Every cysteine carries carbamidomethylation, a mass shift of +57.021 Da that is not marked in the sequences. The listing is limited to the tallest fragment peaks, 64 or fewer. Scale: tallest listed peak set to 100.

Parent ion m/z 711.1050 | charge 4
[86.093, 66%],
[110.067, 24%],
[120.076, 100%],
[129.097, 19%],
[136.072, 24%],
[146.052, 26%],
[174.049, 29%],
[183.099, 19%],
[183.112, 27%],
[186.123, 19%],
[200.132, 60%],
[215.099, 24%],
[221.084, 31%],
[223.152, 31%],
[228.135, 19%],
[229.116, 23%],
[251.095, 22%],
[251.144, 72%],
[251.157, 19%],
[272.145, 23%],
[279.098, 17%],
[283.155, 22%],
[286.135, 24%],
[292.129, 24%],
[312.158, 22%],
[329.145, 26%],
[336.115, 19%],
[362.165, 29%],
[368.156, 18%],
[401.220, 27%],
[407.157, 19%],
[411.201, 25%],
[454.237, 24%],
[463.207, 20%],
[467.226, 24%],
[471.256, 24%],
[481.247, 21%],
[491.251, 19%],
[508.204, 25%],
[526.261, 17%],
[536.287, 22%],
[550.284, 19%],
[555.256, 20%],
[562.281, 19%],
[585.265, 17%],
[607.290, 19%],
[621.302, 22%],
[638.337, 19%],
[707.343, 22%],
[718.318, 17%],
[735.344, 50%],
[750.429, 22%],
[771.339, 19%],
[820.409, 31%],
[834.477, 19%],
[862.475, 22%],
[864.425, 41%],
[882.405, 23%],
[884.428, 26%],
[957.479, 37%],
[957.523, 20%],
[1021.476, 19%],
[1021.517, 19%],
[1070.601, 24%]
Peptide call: unidentified
Measured neutral mass: 2840.391 Da

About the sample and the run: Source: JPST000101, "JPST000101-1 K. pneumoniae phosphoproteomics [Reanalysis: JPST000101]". The analysed material came from Klebsiella pneumoniae. Phosphoproteomics of bacteria using a phosphopeptide enrichment protocol designed to identify over 1000 phosphopeptides from a single bacterial sample, used to define serine/threonine phosphorylation motifs. Experimental condition: extract: phosphopeptide enrichment. Protease: trypsin. Mass spectrometer: TripleTOF 5600.